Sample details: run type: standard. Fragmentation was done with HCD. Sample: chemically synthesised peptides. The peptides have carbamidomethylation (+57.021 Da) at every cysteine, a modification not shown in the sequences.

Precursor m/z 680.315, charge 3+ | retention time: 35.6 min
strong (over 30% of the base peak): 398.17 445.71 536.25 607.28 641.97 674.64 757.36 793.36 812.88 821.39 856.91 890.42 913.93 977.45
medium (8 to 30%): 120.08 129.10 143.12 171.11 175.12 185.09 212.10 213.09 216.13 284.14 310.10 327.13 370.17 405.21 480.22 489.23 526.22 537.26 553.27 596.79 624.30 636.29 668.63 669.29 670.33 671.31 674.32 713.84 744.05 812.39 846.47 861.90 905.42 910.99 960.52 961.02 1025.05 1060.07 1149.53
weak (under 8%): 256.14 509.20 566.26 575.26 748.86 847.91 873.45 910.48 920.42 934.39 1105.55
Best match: DPNAQSSFSKSPWAMTER
Estimated confidence: 0.99
Cleavages seen: 16 of 17
Order not fixed by the main ion series: T16-E17
Fragment assignments: 175.12 [y1], 405.21 [y3], 536.25 [y4], 607.28 [y5], 793.36 [y6], 890.42 [y7], 445.71 [y7^2+], 977.45 [y8], 489.23 [y8^2+], 1105.55 [y9], 596.79 [y10^2+], 670.33 [y11^2+], 713.84 [y12^2+], 757.36 [y13^2+], 821.39 [y14^2+], 856.91 [y15^2+], 913.93 [y16^2+], 641.97 [y17^3+], 213.09 [b2], 327.13 [b3], 398.17 [b4], 526.22 [b5], 934.39 [b9], 575.26 [b11^2+], 480.22 [y8-H2O^2+], 812.39 [y14-H2O^2+], 812.88 [y14-NH3^2+], 847.91 [y15-H2O^2+], 905.42 [y16-NH3^2+], 310.10 [b3-NH3], 509.20 [b5-NH3], 566.26 [b11-H2O^2+], 185.09 [a2], 370.17 [a4], 674.32 [parent-H2O^3+], 674.64 [parent-NH3^3+], 212.10 [int(PN)], 216.13 [int(SK)], 256.14 [int(PW-CO)], 284.14 [int(PW)], 120.08 [immonium F]